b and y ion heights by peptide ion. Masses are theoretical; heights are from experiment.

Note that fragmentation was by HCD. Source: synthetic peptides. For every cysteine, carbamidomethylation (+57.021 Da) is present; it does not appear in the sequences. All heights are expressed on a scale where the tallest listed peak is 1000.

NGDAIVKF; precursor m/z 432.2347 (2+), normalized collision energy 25
166.086,648 y1+;
172.072,520 b2+;
287.099,338 b3+;
289.189,57 y5++;
294.181,1000 y2+;
358.136,312 b4+;
393.250,864 y3+;
471.220,194 b5+;
506.334,439 y4+;
570.288,135 b6+;
577.371,695 y5+;
692.398,367 y6+;
698.383,25 b7+;
749.419,538 y7+

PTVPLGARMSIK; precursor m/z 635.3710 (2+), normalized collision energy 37
147.113,221 y1+;
199.108,314 b2+;
486.787,212 y9++;
762.429,137 y7+;
875.513,54 y8+;
972.566,1000 y9+;
1071.634,104 y10+;
1172.682,85 y11+

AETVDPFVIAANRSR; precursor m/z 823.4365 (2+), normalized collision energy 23
175.119,7 y1+;
201.087,3 b2+;
262.151,4 y2+;
302.135,7 b3+;
516.230,6 b5+;
565.825,1000 y10++;
623.339,8 y11++;
672.873,4 y12++;
723.397,60 y13++;
859.420,4 b8+;
1130.643,7 y10+;
1228.621,3 b12+

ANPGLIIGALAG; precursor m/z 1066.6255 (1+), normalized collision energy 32
147.076,8 y2+;
186.087,83 b2+;
260.160,45 y3+;
283.140,19 b3+;
340.162,359 b4+;
388.219,14 y5+;
453.246,1000 b5+;
501.303,84 y6+;
566.330,979 b6+;
614.387,21 y7+;
679.414,241 b7+;
736.435,295 b8+;
807.472,531 b9+;
881.545,97 y10+;
920.556,116 b10+;
991.594,31 b11+

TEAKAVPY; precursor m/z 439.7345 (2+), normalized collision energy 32
182.081,43 y1+;
231.098,250 b2+;
251.137,1 b5++;
279.134,1000 y2+;
300.671,7 b6++;
302.135,64 b3+;
349.198,8 b7++;
378.202,22 y3+;
430.230,52 b4+;
449.239,1 y4+;
501.267,139 b5+;
577.334,9 y5+;
600.335,131 b6+;
648.372,38 y6+;
697.388,3 b7+;
777.414,5 y7+